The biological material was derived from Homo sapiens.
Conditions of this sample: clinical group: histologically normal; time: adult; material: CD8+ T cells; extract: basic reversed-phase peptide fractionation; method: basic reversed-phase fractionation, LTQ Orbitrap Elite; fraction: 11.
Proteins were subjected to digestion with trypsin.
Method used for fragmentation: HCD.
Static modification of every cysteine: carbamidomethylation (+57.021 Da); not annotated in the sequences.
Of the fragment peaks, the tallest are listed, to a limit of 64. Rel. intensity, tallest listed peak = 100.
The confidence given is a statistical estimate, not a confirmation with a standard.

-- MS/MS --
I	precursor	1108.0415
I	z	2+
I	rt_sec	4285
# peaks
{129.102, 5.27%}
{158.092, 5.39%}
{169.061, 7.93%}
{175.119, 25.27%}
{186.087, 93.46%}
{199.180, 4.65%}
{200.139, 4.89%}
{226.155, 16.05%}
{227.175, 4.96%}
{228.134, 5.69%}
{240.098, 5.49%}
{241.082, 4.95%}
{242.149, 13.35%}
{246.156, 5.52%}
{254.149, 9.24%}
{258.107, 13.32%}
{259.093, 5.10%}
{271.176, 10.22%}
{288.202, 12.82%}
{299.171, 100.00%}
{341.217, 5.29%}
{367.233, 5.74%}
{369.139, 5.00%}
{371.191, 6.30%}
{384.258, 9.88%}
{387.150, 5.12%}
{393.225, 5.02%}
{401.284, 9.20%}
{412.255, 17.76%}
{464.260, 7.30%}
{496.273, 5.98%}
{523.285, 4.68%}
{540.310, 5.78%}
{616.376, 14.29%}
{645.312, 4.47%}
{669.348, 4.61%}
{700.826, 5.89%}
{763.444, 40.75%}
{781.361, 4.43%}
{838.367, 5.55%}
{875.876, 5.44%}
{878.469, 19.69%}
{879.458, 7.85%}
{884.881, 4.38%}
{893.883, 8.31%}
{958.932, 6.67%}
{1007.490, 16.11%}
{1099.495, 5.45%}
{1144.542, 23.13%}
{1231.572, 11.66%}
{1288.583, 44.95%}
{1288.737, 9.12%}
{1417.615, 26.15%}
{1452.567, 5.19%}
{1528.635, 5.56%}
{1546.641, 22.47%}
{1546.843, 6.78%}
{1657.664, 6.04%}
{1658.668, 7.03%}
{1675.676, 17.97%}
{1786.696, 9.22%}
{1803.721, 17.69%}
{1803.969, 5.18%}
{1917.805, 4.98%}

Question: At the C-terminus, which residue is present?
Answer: Arginine (R).

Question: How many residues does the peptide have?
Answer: Peptide length = 19 residues.

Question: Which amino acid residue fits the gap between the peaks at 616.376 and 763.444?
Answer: Here the gap is 147.068, a match for phenylalanine (F) with its residue mass of 147.068.

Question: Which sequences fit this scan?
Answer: ANLLQEEEGSHEDFSQLLR
Reliability: 99%

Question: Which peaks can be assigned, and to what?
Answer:
a(2)	158.092
b(2)-NH3	169.061
y(1)	175.119
b(2)	186.087
LL-CO internal	199.180
NL-CO internal	200.139
LL internal	227.175
NL internal	228.134
QE-H2O internal	240.098
EE-H2O internal	241.082
LQ internal	242.149
QE internal	258.107
EE internal	259.093
a(3)	271.176
y(2)	288.202
b(3)	299.171
NLL internal	341.217
QEE-H2O internal	369.139
LQE internal	371.191
y(3)-NH3	384.258
QEE internal	387.150
y(3)	401.284
b(4)	412.255
b(5)-NH3	523.285
b(5)	540.310
y(5)	616.376
b(6)	669.348
y(12)-NH3²⁺	700.826
y(6)	763.444
y(7)	878.469

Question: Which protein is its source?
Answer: Nesprin-3 (SYNE3, Q6ZMZ3), residues 793 to 811.

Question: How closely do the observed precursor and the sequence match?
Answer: The theoretical m/z is 1108.0349, which gives an error of +5.9 ppm.